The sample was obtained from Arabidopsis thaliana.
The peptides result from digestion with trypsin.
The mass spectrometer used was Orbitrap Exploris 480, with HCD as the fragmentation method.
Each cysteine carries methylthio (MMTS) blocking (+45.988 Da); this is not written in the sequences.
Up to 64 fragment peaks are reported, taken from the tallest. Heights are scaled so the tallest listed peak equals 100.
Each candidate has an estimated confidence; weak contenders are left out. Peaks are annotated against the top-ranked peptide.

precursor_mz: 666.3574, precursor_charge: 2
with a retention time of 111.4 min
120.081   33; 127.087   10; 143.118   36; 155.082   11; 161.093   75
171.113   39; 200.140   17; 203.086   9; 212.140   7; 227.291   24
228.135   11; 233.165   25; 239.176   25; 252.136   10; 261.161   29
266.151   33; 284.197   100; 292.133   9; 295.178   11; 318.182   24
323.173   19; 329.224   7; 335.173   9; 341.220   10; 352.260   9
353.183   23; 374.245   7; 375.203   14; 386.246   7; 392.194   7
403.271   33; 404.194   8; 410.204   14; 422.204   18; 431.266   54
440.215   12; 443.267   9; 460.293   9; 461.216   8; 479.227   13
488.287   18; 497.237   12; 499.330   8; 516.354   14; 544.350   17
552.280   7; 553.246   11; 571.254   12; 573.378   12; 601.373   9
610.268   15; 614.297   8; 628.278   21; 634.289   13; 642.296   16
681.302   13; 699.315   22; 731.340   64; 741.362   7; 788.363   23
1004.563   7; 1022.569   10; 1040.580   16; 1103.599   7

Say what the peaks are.
| m/z | ion |
|---|---|
| 161.093 | y2 +AA |
| 292.133 | y3 +M |
| 634.289 | y7 |
| 731.340 | y8 +P |
| 788.363 | y9 +G |
| 171.113 | b2 +GI |
| 284.197 | b3 +I |
| 431.266 | b4 +F |
| 544.350 | b5 +L |
| 601.373 | b6 +G |
| 1040.580 | b11 |
| 1022.569 | b11-H2O |
| 143.118 | a2 |
| 403.271 | a4 |
| 516.354 | a5 |
| 573.378 | a6 |
| 127.087 | int GP-CO |
| 155.082 | int GP |
| 203.086 | int MA |
| 233.165 | int IF-CO |
| 252.136 | int GPP |
| 261.161 | int IF |
| 266.151 | int PPA |
| 318.182 | int FLG |
| 323.173 | int GPPA |
| 353.183 | int PPAS |
| 374.245 | int IIF |
| 440.215 | int PPASS |
| 571.254 | int PPASSM |
| 120.081 | F immonium |

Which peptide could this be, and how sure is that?
* GIIFLGPPASSMAA (99%)

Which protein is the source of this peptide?
Acetyl-CoA carboxylase 1 (ACC1, Q38970), residues 145 to 158 (shared; other genes: 3).